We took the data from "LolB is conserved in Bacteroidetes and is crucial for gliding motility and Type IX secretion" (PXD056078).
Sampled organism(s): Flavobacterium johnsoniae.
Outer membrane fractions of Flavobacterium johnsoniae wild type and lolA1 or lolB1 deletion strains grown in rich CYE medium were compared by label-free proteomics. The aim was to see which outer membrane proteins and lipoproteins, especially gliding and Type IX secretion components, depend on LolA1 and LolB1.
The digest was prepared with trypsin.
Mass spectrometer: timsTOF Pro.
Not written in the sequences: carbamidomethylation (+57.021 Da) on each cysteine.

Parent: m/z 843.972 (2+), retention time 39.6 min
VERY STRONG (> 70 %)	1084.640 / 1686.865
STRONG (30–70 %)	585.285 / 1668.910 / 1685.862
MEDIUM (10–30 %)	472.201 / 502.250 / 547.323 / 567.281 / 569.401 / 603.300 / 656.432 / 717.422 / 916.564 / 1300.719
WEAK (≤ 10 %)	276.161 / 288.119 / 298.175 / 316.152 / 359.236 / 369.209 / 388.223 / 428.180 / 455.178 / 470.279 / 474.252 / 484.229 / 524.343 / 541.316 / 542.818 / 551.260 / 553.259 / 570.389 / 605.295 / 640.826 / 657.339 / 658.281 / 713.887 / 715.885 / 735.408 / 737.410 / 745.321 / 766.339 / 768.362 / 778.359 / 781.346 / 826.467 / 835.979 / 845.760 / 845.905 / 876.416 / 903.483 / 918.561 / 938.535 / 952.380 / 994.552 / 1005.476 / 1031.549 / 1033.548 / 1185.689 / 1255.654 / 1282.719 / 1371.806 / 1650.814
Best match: ITTADTPAPYSPVLLK
ID confidence: good, 90%
Modifications: none; Elemental formula: C78H127N17O24; Share of listed intensity explained: 39%; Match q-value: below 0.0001; Order not fixed by the main ion series: I1-A4, P7-A8, P9-Y10, P12-K16
Assigned peaks: 288.119 = internal-TAD | 298.175 = b3-H2O+ | 369.209 = b4-H2O+ | 474.252 = a5+ | 502.250 = b5+ | 542.818 = y10++ | 569.401 = y5+ | 585.285 = b6-H2O+ | 603.300 = b6+ | 656.432 = y6+ | 916.564 = y8+ | 1084.640 = y10+ | 1185.689 = y11+ | 1282.719 = y12-H2O+ | 1300.719 = y12+